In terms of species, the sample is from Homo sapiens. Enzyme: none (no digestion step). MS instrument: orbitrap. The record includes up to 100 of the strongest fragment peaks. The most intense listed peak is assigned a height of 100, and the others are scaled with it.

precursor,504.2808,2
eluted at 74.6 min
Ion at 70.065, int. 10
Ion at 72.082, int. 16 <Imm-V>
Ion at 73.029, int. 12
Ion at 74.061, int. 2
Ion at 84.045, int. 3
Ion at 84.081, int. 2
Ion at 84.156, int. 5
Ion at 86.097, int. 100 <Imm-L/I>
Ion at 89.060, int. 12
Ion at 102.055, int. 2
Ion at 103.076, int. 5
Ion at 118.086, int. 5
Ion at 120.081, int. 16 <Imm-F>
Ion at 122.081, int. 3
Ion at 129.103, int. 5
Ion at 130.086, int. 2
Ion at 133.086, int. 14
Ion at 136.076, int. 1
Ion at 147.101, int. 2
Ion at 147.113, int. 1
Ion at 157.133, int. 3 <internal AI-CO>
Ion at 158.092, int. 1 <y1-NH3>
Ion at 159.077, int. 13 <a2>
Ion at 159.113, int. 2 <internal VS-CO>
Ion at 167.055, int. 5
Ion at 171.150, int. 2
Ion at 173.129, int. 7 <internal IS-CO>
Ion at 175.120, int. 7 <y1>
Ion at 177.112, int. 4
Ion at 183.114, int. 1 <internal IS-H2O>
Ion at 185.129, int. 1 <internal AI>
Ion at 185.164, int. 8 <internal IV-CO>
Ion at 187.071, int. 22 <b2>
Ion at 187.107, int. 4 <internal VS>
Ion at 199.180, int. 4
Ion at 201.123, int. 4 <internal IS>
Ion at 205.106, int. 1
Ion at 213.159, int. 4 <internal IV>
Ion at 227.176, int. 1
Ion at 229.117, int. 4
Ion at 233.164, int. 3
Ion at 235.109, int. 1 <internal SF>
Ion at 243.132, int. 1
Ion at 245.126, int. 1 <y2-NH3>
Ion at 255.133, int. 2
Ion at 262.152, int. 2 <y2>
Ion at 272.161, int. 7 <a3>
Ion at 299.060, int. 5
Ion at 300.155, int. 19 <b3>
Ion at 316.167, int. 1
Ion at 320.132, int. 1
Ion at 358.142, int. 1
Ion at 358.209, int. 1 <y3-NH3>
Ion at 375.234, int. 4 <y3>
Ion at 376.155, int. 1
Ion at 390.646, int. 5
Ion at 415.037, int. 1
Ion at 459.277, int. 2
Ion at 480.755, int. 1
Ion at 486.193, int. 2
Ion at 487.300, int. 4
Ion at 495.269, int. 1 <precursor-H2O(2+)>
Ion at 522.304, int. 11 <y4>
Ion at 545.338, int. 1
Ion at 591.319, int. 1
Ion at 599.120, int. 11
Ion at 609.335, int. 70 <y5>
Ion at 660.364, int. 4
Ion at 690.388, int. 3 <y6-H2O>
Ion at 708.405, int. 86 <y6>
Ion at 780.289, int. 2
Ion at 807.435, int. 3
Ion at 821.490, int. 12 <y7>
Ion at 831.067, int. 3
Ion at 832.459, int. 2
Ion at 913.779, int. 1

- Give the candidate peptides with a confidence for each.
  DAIVSFISR (near certain)

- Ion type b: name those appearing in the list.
  b2 and b3.

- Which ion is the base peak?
  m/z 86.097 is assigned as Imm-L/I, that is, the immonium ion of leucine or isoleucine.

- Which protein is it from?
  3'-5' exoribonuclease HELZ2 (HELZ2, Q9BYK8), residues 994 to 1002.